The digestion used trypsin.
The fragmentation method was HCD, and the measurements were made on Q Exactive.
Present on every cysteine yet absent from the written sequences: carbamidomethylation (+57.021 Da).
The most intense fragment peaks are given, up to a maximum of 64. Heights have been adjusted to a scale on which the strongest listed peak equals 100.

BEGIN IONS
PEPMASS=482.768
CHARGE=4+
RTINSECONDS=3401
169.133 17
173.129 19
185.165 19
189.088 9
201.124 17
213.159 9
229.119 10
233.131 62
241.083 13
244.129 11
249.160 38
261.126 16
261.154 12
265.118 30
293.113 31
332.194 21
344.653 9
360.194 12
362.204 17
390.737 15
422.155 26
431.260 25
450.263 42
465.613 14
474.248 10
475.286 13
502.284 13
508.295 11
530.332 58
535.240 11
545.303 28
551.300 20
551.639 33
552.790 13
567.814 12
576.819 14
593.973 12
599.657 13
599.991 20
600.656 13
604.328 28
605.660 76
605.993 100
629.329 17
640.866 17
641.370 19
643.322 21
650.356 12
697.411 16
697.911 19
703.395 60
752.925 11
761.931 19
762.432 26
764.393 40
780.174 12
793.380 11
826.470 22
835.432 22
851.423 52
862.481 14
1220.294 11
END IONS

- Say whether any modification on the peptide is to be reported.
  No modification to report.

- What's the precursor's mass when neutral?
  It is 1927.043 Da, since (m/z − 1.00728) × 4 gives that value.

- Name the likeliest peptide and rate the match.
  IYEEIKEKDHIVVANK (99%)

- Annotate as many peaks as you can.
  261.154: y2
332.194: y3
431.260: y4
530.332: y5
390.737: y7 2+
576.819: y10 2+
640.866: y11 2+
697.411: y12 2+
761.931: y13 2+
508.295: y13 3+
826.470: y14 2+
551.300: y14 3+
605.660: y15 3+
535.240: b4
643.322: b10 2+
244.129: y2-NH3
567.814: y10-H2O 2+
752.925: y13-H2O 2+
249.160: a2
422.155: internal-YEE
551.639: y14 3+ 13C
605.993: y15 3+ 13C
641.370: y11 2+ 13C
697.911: y12 2+ 13C
762.432: y13 2+ 13C

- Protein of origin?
  tRNA modification GTPase MnmE (mnmE, O67030), residues 315 to 330.

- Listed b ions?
  b4 and b10.

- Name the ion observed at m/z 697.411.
  The ion y12 2+ gives the peak at m/z 697.411; it corresponds to the last 12 residues (IKEKDHIVVANK), charge 2+.

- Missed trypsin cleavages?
  Yes, 2: after K6 and K8.